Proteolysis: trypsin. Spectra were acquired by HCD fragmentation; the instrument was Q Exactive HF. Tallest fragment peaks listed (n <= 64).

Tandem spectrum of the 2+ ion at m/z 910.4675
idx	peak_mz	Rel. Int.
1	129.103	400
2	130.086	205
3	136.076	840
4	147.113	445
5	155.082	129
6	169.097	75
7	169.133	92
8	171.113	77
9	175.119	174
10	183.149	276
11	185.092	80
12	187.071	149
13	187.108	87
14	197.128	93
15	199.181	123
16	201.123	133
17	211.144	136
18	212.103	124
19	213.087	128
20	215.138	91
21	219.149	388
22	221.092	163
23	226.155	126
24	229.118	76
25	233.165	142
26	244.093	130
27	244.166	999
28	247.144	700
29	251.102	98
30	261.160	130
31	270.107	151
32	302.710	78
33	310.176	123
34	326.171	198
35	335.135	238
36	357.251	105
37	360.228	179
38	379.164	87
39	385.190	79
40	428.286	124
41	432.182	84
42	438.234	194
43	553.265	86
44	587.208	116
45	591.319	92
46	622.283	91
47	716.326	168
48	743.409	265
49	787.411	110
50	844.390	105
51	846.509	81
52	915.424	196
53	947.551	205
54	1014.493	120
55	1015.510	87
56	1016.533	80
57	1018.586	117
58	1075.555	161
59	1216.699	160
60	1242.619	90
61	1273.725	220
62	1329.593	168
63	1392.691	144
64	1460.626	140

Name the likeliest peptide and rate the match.
YGNPDGPTATTFGIALPK
Reliability: secure

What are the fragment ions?
147.113 = y1, 244.166 = y2, 357.251 = y3, 428.286 = y4, 846.509 = y8, 947.551 = y9, 1018.586 = y10, 1216.699 = y12, 1273.725 = y13, 743.409 = y15++, 221.092 = b2, 335.135 = b3, 432.182 = b4, 129.103 = y1-H2O, 130.086 = y1-NH3, 226.155 = y2-H2O, 587.208 = b6-NH3, 270.107 = PDG internal, 136.076 = immonium Y
Looks chimeric with: VFLMGEEVAQYDGAYK/2 at m/z 910.44, with 247.144 = b2, 310.176 = y2, 360.228 = b3, 438.234 = y4, 553.265 = y5, 716.326 = y6, 844.390 = y7, 915.424 = y8, 1014.493 = y9, 1329.593 = y12